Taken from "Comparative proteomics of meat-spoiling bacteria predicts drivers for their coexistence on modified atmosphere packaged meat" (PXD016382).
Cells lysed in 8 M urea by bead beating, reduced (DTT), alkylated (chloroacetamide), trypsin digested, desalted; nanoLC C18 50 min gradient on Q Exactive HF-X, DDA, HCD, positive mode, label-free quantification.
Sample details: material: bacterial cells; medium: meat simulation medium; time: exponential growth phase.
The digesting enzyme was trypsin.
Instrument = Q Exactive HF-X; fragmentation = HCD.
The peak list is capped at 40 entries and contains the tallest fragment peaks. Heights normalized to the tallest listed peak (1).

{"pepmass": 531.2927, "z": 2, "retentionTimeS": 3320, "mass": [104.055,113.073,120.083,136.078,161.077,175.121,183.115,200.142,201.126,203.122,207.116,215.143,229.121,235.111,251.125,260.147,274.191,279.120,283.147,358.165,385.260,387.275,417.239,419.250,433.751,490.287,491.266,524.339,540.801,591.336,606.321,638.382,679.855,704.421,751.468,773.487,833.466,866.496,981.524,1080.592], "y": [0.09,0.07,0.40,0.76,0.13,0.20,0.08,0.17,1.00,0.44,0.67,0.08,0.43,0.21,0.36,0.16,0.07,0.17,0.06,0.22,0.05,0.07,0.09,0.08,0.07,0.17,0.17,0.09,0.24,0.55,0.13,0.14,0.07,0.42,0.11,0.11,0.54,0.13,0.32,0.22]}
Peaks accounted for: immonium M at 104.055 | y1 at 175.121 | a2 at 201.126 | b2 at 229.121 | b3 at 358.165 | y7++ at 417.239 | y3 at 419.250 | y4 at 490.287 | y5 at 591.336 | y6 at 704.421 | y7 at 833.466
Leading candidate: DLEITAMIR (99%)
Modified residues: none; Formula: C45H80N12O15S; Mass error: +11.4 ppm; Cleavages seen: 6 of 8; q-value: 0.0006; From protein: Phosphopantetheine adenylyltransferase (coaD, A0AAW9K3B9); Protein positions: 81-89; Observed mass: 1060.571 Da; Residues the ladder does not order: D1-L2, M7-I8
Likely interfering peptide: AYFMVDDLNHLVR, 3+, precursor 531.61. Ions: b2 at 235.111 | y2 at 274.191 | y3 at 387.275 | y4 at 524.339 | y5 at 638.382 | y6 at 751.468 | y7 at 866.496 | y8 at 981.524 | y9 at 1080.592